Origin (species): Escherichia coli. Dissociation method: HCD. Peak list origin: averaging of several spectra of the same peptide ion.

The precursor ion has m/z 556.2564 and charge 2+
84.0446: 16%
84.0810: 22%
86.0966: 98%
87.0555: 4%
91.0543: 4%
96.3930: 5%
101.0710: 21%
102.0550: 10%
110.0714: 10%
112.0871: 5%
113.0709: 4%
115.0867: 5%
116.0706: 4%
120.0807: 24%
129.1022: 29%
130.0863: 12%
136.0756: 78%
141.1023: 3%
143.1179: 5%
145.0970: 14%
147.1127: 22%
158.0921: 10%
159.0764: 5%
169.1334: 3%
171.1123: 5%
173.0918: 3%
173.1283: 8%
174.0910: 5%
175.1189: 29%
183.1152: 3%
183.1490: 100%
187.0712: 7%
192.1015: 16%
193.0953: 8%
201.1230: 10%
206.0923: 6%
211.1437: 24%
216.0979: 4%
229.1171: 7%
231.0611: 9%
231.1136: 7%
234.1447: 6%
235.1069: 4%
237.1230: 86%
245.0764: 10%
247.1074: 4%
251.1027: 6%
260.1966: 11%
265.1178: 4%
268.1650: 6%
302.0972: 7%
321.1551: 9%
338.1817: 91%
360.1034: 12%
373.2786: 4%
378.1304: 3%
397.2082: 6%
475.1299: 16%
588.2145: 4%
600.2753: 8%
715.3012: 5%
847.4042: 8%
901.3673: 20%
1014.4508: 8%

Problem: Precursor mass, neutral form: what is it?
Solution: Mass (neutral) 1110.498 Da, computed as (m/z − 1.00728) × 2.

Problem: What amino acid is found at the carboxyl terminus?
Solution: R, arginine.

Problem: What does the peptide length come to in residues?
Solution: Peptide length = 9 residues.

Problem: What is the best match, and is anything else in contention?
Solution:
#1 PLGEDFDYR	0.99

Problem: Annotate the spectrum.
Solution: y1+ 175.1189, y2+ 338.1817, y4+ 600.2753, y5+ 715.3012, y7+ 901.3673, y8+ 1014.4508, b2+ 211.1437, b3+ 268.1650, b4+ 397.2082, y1-NH3+ 158.0921, y2-NH3+ 321.1551, a2+ 183.1490, internal LG-CO 143.1179, internal GE-CO 159.0764, internal LG 171.1123, internal GE 187.0712, internal ED 245.0764, internal GED 302.0972, internal DFD 378.1304, immonium E-H2O 84.0446, immonium L/I 86.0966, immonium E 102.0550, immonium R-NH3 112.0871, immonium F 120.0807, immonium Y 136.0756

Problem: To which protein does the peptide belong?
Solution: Catalase-peroxidase (katG, P13029), residues 55 to 63.